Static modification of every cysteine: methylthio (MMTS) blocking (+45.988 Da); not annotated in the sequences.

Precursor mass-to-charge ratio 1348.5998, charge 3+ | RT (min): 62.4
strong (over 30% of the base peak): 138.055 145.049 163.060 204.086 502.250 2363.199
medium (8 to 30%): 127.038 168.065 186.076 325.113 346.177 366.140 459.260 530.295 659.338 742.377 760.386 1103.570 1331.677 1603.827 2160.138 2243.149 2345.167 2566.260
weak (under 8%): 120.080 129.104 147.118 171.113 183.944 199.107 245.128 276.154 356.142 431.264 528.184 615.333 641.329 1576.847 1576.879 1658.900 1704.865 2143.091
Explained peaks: 276.154 y2 +EK, 502.250 y4 +PE, 615.333 y5 +I, 199.107 b2 +TP, 346.177 b3 +F, 459.260 b4 +I, 530.295 b5 +A, 659.338 b6 +E, 760.386 b7 +T, 1103.570 b10 +PFV, 641.329 b6-H2O, 742.377 b7-H2O, 171.113 a2, 431.264 a4, 138.055 HexNAc fragment oxonium, 168.065 HexNAc-2H2O oxonium, 186.076 HexNAc-H2O oxonium, 204.086 HexNAc oxonium, 366.140 HexHexNAc oxonium, 2363.199 Y1, 2566.260 Y2, 245.128 internal-PF, 356.142 internal-PEE, 120.080 F immonium
Call: TPFIAETPFVINNTIPEEK carrying about 1882 Da of N-glycan of unsettled composition, taking the precursor as the M+2 isotope peak (confidence 0.90)
Observed mass: 4042.778 Da

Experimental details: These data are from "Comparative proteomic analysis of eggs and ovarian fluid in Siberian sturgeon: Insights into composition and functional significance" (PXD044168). Origin (species): Acipenser baerii. The proteins had been digested by trypsin. Instrument used: Orbitrap Exploris 480.